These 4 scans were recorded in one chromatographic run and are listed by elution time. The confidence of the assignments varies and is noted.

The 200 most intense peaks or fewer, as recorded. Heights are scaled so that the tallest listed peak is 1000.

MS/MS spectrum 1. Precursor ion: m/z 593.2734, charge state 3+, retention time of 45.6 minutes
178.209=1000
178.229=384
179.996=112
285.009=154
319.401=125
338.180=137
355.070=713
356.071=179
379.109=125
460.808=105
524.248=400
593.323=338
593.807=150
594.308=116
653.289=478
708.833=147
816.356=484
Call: M(+15.99)TITEQK(+114.04)YEGEYR
Certainty: 0.90
Precursor error: -0.3 ppm
Share of listed intensity explained: 32%
Assigned peaks: 816.356 y(6), 653.289 y(5), 524.248 y(4), 708.833 y(10)^2+, 338.180 y(2)

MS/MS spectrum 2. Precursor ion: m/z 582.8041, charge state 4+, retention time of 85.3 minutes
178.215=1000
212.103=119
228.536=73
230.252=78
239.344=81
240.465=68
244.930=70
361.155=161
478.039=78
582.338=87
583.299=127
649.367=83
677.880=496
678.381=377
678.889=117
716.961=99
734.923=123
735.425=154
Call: C(+57.02)SLLEEELGATHK(+114.04)ELMILK
Certainty: 0.50
Other possibilities: C(+57.02)SLLEEELGATHKELMILK(+114.04) (0.10); anything else (0.40)
Assigned peaks for the leading candidate: 677.880 y(11)^2+, 678.381 y(11)^2+ 13C, 361.155 b(3), 678.889 y(11)^2+ 13C2, 649.367 y(10)^2+

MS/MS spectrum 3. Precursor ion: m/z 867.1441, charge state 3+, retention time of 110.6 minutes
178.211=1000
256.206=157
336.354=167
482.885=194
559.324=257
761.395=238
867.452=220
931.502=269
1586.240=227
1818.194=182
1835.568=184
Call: LDSLADELK(+114.04)FVPIIGIAMPLSSR
Certainty: 0.60
Other possibilities: anything else (0.40)
Assigned peaks: 931.502 y(9), 559.324 y(5), 761.395 y(7)

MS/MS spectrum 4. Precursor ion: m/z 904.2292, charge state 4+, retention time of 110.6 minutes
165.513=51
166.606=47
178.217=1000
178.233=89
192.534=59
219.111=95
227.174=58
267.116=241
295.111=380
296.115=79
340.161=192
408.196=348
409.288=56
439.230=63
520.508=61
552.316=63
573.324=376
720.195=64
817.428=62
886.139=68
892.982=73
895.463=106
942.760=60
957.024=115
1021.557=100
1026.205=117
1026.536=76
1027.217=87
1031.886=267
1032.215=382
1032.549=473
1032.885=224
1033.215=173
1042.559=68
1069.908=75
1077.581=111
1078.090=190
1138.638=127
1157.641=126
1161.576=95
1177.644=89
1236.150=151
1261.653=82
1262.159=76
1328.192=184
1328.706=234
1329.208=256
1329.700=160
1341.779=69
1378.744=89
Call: YMLLPNQVWDSIIQQATK(+114.04)NVDILKDPETVK
Certainty: 0.85
Other possibilities: anything else (0.15)
Precursor error: +0.4 ppm
Share of listed intensity explained: 50%
Assigned peaks: 1032.549 y(26)^3+ 13C2, 1032.215 y(26)^3+ 13C, 295.111 b(2), 573.324 y(5), 408.196 b(3), 1031.886 y(26)^3+, 267.116 a(2), 1032.885 y(26)^3+ 13C3, 340.161 PNQ internal, 1078.090 y(18)^2+ 13C, 1328.192 y(22)^2+, 1157.641 y(10), 957.024 y(16)^2+, 1077.581 y(18)^2+, 1177.644 y(20)^2+, 296.115 b(2) 13C, 892.982 y(15)^2+, 439.230 PNQV internal, 227.174 LL internal

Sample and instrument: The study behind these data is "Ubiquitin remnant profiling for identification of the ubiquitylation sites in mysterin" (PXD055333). Taxon: Homo sapiens. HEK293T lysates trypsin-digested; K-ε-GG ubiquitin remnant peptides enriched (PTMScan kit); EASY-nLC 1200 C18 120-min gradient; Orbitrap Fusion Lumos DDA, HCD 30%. The sample: strain: HEK293T; material: cells; genotype: mysterin RING finger mutant (H4014N) overexpression; extract: K-ε-GG ubiquitin remnant peptide enrichment. Cleavage enzyme: trypsin. Which instrument and fragmentation? Orbitrap Fusion Lumos and HCD.